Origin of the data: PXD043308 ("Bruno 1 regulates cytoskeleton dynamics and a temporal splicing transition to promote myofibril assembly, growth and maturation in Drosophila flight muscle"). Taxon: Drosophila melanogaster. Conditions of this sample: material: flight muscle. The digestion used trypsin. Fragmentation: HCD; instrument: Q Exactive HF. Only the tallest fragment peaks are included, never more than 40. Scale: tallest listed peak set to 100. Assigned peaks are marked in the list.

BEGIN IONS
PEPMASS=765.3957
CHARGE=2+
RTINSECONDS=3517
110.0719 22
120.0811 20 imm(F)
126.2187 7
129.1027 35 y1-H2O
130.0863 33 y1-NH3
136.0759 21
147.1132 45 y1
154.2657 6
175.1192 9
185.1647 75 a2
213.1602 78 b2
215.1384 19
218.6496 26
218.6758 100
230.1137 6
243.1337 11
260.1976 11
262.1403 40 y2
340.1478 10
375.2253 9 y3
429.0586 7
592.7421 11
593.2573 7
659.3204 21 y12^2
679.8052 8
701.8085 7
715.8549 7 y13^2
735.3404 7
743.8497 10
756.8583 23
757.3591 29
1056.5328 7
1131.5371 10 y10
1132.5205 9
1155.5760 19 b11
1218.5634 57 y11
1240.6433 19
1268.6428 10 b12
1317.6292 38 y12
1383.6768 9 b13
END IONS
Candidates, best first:
* VLVSSNFESVALDK plus a sodium ion in place of a proton (+21.982 Da), site not determined (good)
Source protein: Protein disulfide-isomerase (Pdi, P54399); Organism: Drosophila melanogaster; Observed mass: 1528.777 Da